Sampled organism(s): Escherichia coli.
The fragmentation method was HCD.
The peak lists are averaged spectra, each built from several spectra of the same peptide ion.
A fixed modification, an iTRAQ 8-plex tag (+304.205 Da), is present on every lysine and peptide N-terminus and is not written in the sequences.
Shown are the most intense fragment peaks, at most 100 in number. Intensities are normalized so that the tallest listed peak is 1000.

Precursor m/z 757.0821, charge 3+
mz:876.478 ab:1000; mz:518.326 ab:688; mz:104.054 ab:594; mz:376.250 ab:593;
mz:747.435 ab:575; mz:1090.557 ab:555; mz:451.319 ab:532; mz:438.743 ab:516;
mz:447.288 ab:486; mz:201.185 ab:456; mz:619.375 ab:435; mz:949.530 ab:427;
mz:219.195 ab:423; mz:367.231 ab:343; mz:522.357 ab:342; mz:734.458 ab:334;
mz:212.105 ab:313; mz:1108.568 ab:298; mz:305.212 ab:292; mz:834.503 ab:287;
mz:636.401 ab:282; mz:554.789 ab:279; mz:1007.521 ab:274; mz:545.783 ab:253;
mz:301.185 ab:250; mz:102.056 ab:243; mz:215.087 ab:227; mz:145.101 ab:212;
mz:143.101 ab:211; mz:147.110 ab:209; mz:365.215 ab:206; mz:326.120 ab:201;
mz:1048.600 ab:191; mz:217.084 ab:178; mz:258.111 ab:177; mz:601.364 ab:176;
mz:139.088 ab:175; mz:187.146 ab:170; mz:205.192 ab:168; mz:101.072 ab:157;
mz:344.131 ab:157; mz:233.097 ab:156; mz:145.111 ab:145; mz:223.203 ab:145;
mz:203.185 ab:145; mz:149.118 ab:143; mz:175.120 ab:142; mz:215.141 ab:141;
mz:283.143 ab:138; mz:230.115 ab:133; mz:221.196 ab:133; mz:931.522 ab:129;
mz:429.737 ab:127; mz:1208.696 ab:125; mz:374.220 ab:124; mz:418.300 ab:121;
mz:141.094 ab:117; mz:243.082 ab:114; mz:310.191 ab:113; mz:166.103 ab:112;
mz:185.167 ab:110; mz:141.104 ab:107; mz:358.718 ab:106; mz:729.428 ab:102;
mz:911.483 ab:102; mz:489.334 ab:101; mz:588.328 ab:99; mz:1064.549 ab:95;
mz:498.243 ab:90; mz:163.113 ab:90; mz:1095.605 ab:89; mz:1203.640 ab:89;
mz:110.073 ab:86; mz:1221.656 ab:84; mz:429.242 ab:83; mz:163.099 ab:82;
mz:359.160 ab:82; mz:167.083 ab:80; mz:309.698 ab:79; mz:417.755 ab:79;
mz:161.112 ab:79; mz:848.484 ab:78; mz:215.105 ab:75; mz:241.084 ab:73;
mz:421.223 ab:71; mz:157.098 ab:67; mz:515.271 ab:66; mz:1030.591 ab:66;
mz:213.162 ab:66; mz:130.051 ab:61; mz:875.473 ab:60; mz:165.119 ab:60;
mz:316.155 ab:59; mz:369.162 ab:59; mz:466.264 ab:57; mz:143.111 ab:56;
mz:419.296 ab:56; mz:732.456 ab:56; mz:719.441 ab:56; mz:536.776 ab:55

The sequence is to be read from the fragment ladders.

Given a precursor m/z of 757.0821 and a charge of 3+, the neutral mass equals 2268.224 Da.

y-ion ladder, read starting at the C-terminus, from H2O plus a proton (19.018):
y1 451.319: +432.301 = K(+304.21)
y2 522.357: +71.038 = A
y3 636.401: +114.044 = N
y5 834.503: +198.102 = maybe P + T; order not shown
y6 949.530: +115.027 = D
y7 1048.600: +99.070 = V
MH+ exceeds the last y ion by 1220.63, corresponding to unidentified residues

b series (read from the N-terminus; start 1.007, a proton):
b1 376.250: +375.243 = A with the terminal +304.21
b2 447.288: +71.038 = A
b3 518.326: +71.038 = A
b4 619.375: +101.049 = T
b5 747.435: +128.060 = Q
b6 876.478: +129.043 = E
b7 1007.521: +131.043 = M
b8 1108.568: +101.047 = T
b9 1221.656: +113.088 = L/I

So far the sequence reads AAATQEMTLVD<gap 198.102>NAK, with masses in place of the unread parts. Each L may be isoleucine.

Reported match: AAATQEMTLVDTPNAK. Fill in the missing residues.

Gap 198.102 -> TP (198.100)
Total: 2268.225 Da calculated, 2268.224 Da from the precursor.

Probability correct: 0.99
Identified fragments:
  876.478 b(6)
  518.326 b(3)
  104.054 imm M
  376.250 b(1)
  747.435 b(5)
  1090.557 b(8)-H2O
  451.319 y(1)
  447.288 b(2)
  619.375 b(4)
  949.530 y(6)
  367.231 y(4)^2
  522.357 y(2)
  212.105 int(PN)
  1108.568 b(8)
  305.212 tag ion
  834.503 y(5)
  636.401 y(3)
  1007.521 b(7)
  102.056 imm E
  215.087 int(MT-H2O)
  1048.600 y(7)
  217.084 int(DT)
  258.111 int(QE)
  601.364 b(4)-H2O
  187.146 int(TL-CO)
  101.072 imm Q
  233.097 int(MT)
  215.141 int(TL)
  283.143 int(PNA)
  230.115 int(TQ)
  931.522 y(6)-H2O
  310.191 y(3)-NH3^2
  185.167 int(LV-CO)
  358.718 y(4)-NH3^2
  729.428 b(5)-H2O
  1203.640 b(9)-H2O
  1221.656 b(9)
  429.242 int(TLVD)
  359.160 int(TQE)
  417.755 y(5)^2
  848.484 a(6)
  215.105 int(VD)
  1030.591 y(7)-H2O
  213.162 int(LV)
  316.155 int(VDT)
  466.264 y(6)-H2O^2
  419.296 a(2)
  719.441 a(5)